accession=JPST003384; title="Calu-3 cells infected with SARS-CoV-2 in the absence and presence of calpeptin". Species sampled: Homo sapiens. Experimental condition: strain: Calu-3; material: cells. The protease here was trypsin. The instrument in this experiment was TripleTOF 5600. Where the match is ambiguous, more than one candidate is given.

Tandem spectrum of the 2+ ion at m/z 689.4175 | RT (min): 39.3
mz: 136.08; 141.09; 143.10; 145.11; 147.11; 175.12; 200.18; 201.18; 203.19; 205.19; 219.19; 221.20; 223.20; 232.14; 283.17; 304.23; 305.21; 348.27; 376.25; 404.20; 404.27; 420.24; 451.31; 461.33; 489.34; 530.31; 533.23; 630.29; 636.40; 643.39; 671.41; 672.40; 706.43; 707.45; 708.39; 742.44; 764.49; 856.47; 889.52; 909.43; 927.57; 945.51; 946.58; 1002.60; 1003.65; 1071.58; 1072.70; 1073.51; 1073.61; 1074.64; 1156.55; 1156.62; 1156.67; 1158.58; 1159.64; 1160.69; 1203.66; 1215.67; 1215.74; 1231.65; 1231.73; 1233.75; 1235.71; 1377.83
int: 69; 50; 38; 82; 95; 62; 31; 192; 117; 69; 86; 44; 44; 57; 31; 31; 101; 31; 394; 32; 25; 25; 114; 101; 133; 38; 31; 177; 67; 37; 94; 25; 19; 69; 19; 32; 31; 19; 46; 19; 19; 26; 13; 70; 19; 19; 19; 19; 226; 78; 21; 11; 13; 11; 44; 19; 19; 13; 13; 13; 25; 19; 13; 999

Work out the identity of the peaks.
{"y(3) +GYK[iTRAQ8plex]": 671.41, "y(4) +A": 742.44, "y(5) +F": 889.52, "y(6) +I": 1002.60, "b(1) +[iTRAQ8plex]-A": 376.25, "b(2) +I": 489.34, "b(4) +FA": 707.45, "imm. Y": 136.08}

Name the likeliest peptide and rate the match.
#1 [iTRAQ8plex]-AIFAGYK[iTRAQ8plex]: 0.95

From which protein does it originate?
Large ribosomal subunit protein eL33 (RPL35A, P18077), residues 9 to 15.